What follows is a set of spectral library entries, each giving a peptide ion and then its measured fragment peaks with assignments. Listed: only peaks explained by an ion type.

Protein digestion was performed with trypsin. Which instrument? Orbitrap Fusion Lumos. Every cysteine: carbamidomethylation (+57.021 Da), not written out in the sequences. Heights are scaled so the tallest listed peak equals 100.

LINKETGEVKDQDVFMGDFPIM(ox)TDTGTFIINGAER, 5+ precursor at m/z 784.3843
175.119 (14%) = y1
199.181 (34%) = a2
227.176 (18%) = b2
243.145 (11%) = internal NK
244.093 (7%) = internal DQ
304.097 (10%) = internal MGD
341.219 (6%) = b3
358.180 (19%) = internal PIM(ox)
359.120 (11%) = internal DQD
372.188 (7%) = internal NKE
432.221 (38%) = y4
451.166 (11%) = internal FMGD
458.189 (9%) = internal DQDV
487.217 (7%) = internal KDQD
529.238 (8%) = y5-NH3
546.264 (90%) = y5
574.255 (10%) = internal PIM(ox)TD
580.346 (8%) = b5-H2O
598.357 (13%) = b5
659.349 (100%) = y6
678.363 (7%) = b12++
699.407 (10%) = b6
735.878 (31%) = b13++
772.433 (37%) = y7
776.404 (7%) = b14-H2O++
776.905 (8%) = b14-NH3++
858.946 (20%) = b15++
867.432 (13%) = y16-H2O++
885.470 (10%) = b8
919.503 (25%) = y8
924.468 (8%) = b16++
984.538 (28%) = b9
1010.491 (53%) = b18++
1020.546 (7%) = y9
1077.573 (11%) = y10
1078.575 (12%) = y10 isotope
1084.025 (19%) = b19++
1112.631 (7%) = b10
1178.617 (7%) = y11
1227.663 (7%) = b11
Reliability: 0.99

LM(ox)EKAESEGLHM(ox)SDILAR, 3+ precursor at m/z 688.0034
175.119 (17%) = y1
197.129 (7%) = b2-CH4SO
261.128 (9%) = b2
447.744 (9%) = y8-CH4SO++
472.325 (13%) = y4
479.744 (10%) = y8++
480.246 (12%) = y8++ isotope
532.799 (6%) = y10-CH4SO++
564.797 (6%) = y10++
621.297 (17%) = b11++
650.309 (11%) = y17+++
666.672 (100%) = precursor-CH4SO+++
674.385 (19%) = y6
694.813 (7%) = b12++
757.423 (14%) = y7-CH4SO
772.874 (16%) = y14++
795.844 (6%) = b14++
821.421 (22%) = y7
836.921 (13%) = y15++
869.442 (11%) = y16-CH4SO++
901.445 (16%) = y16++
958.481 (8%) = y8
1104.526 (8%) = b10
Reliability: 0.99

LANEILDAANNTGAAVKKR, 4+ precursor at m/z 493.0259
157.134 (13%) = a2
175.119 (27%) = y1
186.088 (11%) = internal AN
187.072 (14%) = internal DA
201.124 (13%) = internal LD-CO
215.139 (14%) = internal EI-CO
229.094 (14%) = internal NN
229.119 (22%) = internal LD
243.135 (16%) = internal EI
244.093 (25%) = internal NE
315.130 (12%) = internal ANE
357.178 (23%) = internal NEI
400.220 (12%) = a4
411.188 (14%) = b4-NH3
415.765 (17%) = y8++
428.215 (78%) = b4
431.310 (18%) = y3
472.786 (26%) = y9++
513.304 (26%) = a5
521.296 (26%) = y10-NH3++
524.272 (21%) = b5-NH3
529.808 (96%) = y10++
541.299 (48%) = b5
565.327 (70%) = y11++
592.333 (19%) = y12-NH3++
600.846 (50%) = y12++
601.416 (23%) = y5
649.353 (15%) = y13-H2O++
649.847 (30%) = y13-NH3++
658.359 (100%) = y13++
714.901 (25%) = y14++
715.402 (29%) = y14++ isotope
729.474 (40%) = y7
769.411 (23%) = b7
830.523 (21%) = y8
Reliability: 0.99